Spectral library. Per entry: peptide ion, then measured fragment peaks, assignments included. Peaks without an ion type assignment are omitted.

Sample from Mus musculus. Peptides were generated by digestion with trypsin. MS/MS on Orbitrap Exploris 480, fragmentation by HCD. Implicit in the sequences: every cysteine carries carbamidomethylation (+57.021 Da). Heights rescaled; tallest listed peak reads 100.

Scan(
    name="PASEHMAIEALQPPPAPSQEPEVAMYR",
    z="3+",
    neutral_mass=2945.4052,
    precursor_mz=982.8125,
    ions=[
    (195.111,4,"int. PP"),
    (363.204,8,"int. PPPA"),
    (451.211,2,"y3-H2O+"),
    (483.716,3,"b9++"),
    (519.239,10,"b10++"),
    (653.262,4,"b6+"),
    (653.809,6,"y11++"),
    (724.308,6,"b7+"),
    (737.850,6,"y13++"),
    (786.380,29,"y14++"),
    (834.907,100,"y15++"),
    (837.391,8,"b8+"),
    (865.425,7,"y7+"),
    (966.442,7,"b9+"),
    (1037.472,13,"b10+"),
    (1122.525,2,"y9+"),
    (1150.559,14,"b11+"),
    (1261.583,3,"b12-NH3+"),
    (1278.616,38,"b12+"),
    (1306.609,16,"y11+"),
    (1474.701,12,"y13+"),
    (1571.766,10,"y14+"),
    (1668.812,9,"y15+")
]
)
Confidence: 0.99

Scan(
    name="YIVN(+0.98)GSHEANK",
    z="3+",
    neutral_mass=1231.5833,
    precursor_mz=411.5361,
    ions=[
    (110.071,12,"H immonium"),
    (129.102,39,"y1-H2O+"),
    (130.086,15,"y1-NH3+"),
    (136.076,100,"Y immonium"),
    (147.113,23,"y1+"),
    (187.108,7,"int. VN(+0.98)-CO"),
    (201.087,7,"int. EA"),
    (215.103,7,"int. VN(+0.98)"),
    (249.160,56,"a2+"),
    (261.156,9,"y2+"),
    (277.156,5,"b2+"),
    (291.133,11,"y5-NH3++"),
    (299.652,7,"y5++"),
    (332.195,4,"y3+"),
    (371.679,14,"y7++"),
    (429.191,22,"y8++"),
    (461.233,6,"y4+"),
    (469.721,6,"y9-H2O++"),
    (478.726,25,"y9++"),
    (580.279,8,"y5-H2O+"),
    (742.349,16,"y7+"),
    (840.350,4,"y8-NH3+"),
    (857.375,32,"y8+")
]
)
Confidence: 0.99

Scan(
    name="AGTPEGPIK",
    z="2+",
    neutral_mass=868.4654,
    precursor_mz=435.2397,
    ions=[
    (129.102,78,"y1-H2O+"),
    (130.086,56,"y1-NH3+"),
    (147.113,96,"y1+"),
    (309.158,15,"b4-H2O+"),
    (327.167,28,"b4+"),
    (371.213,12,"y7++"),
    (414.270,28,"y4+"),
    (426.728,60,"p-NH3++"),
    (456.207,13,"b5+"),
    (513.231,100,"b6+"),
    (610.279,11,"b7+"),
    (723.368,14,"b8+")
]
)
Confidence: 0.95